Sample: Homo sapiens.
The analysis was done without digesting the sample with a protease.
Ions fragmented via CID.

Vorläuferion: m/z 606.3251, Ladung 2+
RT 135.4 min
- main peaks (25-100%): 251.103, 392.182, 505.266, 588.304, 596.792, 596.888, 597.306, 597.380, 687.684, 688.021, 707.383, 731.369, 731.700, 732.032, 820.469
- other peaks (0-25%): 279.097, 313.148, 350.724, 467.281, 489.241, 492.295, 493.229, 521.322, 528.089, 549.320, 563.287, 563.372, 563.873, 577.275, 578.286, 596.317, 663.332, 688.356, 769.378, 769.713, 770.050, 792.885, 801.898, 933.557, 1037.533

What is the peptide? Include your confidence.
  DYIITGGGFLR (confident, 99%)

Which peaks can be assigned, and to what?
{"a2": 251.103, "b2": 279.097, "b3": 392.182, "y9²⁺": 467.281, "y4": 492.295, "b4": 505.266, "y5": 549.320, "b5-H2O": 588.304, "b6": 663.332, "y7": 707.383, "y8": 820.469, "y9": 933.557, "b10": 1037.533}